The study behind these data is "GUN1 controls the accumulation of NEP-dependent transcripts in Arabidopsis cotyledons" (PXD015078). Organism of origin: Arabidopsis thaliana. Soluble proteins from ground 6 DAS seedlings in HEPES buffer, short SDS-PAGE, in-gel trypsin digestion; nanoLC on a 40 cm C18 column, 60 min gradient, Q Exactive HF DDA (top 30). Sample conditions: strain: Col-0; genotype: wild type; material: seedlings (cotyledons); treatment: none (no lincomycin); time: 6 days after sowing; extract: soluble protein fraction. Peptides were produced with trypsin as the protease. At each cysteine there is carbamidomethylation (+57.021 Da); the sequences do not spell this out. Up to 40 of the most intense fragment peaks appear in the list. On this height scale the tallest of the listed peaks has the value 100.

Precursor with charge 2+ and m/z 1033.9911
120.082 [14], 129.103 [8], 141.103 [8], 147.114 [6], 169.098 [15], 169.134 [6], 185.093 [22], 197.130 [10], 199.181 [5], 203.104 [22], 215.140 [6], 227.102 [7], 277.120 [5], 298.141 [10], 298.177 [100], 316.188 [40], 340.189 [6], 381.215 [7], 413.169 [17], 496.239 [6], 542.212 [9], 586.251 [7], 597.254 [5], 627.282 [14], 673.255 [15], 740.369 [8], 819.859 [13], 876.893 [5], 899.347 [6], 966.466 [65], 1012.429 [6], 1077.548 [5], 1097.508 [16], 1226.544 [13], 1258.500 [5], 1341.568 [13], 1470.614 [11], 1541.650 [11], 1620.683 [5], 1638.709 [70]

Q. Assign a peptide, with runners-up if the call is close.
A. TTILPAEDEMPEIMDSFK
Reliability: almost certain, 99%
Other contenders: none in contention

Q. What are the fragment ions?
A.
147.114: y1+
381.215: y3+
496.239: y4+
627.282: y5+
740.369: y6+
966.466: y8+
1097.508: y9+
1226.544: y10+
1341.568: y11+
1470.614: y12+
1541.650: y13+
1638.709: y14+
819.859: y14++
203.104: b2+
316.188: b3+
129.103: y1-H2O+
1620.683: y14-H2O+
185.093: b2-H2O+
298.177: b3-H2O+
141.103: int. PA-CO
169.098: int. PA
197.130: int. TI-H2O
215.140: int. TI
227.102: int. PE
298.141: int. PAE
340.189: int. PEI
413.169: int. PAED
542.212: int. PAEDE
673.255: int. PAEDEM
120.082: immonium F

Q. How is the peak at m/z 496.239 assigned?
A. The peak at m/z 496.239 belongs to y4+, i.e. the last 4 residues (DSFK), charge 1+.

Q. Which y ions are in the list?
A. y1, y3, y4, y5, y6, y8, y9, y10, y11, y12, y13 and y14.